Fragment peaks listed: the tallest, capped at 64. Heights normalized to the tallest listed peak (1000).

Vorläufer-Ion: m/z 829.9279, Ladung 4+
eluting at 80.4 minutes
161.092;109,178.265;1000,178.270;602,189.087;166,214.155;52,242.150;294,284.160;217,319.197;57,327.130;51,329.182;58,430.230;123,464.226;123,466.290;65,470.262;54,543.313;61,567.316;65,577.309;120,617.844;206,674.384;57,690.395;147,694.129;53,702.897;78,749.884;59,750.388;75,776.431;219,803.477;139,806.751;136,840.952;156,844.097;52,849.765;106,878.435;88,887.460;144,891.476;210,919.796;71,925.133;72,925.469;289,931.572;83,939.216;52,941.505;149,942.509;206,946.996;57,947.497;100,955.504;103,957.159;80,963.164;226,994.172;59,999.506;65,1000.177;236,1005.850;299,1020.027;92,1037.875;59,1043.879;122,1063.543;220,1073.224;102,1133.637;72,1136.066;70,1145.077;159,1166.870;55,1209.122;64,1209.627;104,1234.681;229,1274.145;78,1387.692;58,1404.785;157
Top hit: TSIQIDLEKYSEQTEFGITSDKLLLAW(+31.99)R
Reliability: 0.85
Molecular formula: C148H234N36O50
Backbone bonds with an ion: 22 of 27
Taxon: Homo sapiens
Neutral mass: 3315.682 Da
Matched peaks:
161.092;109 [a2],178.265;1000 [unassigned],178.270;602 [unassigned],189.087;166 [b2],214.155;52 [internal-IQ-CO],242.150;294 [internal-IQ],284.160;217 [b3-H2O],319.197;57 [unassigned],327.130;51 [unassigned],329.182;58 [internal-SIQ],430.230;123 [b4],464.226;123 [y3],466.290;65 [y7++],470.262;54 [internal-IQID],543.313;61 [b5],567.316;65 [y9++],577.309;120 [y4],617.844;206 [y10++],674.384;57 [y11++],690.395;147 [y5],694.129;53 [unassigned],702.897;78 [y12++],749.884;59 [unassigned],750.388;75 [unassigned],776.431;219 [y13++],803.477;139 [y6],806.751;136 [unassigned],840.952;156 [y14++],844.097;52 [unassigned],849.765;106 [unassigned],878.435;88 [unassigned],887.460;144 [unassigned],891.476;210 [y15++],919.796;71 [unassigned],925.133;72 [unassigned],925.469;289 [y23+++],931.572;83 [y7],939.216;52 [unassigned],941.505;149 [unassigned],942.509;206 [unassigned],946.996;57 [y16-NH3++],947.497;100 [y16-NH3++ M+1],955.504;103 [y16++],957.159;80 [unassigned],963.164;226 [y24+++],994.172;59 [unassigned],999.506;65 [unassigned],1000.177;236 [unassigned],1005.850;299 [y25+++],1020.027;92 [y17++],1037.875;59 [unassigned],1043.879;122 [unassigned],1063.543;220 [y18++],1073.224;102 [unassigned],1133.637;72 [y9],1136.066;70 [b20++],1145.077;159 [y19++],1166.870;55 [unassigned],1209.122;64 [y20++],1209.627;104 [y20++ M+1],1234.681;229 [y10],1274.145;78 [unassigned],1387.692;58 [y23++],1404.785;157 [y12]

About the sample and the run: Derived from Homo sapiens. Monomeric IKKbeta incubated with an IkBalpha peptide, crosslinked with EDC (zero-length) or BS3 (amine-reactive), digested and analysed on an Orbitrap Fusion Lumos for crosslink identification. The digestion used trypsin. The instrument used was Orbitrap Fusion Lumos.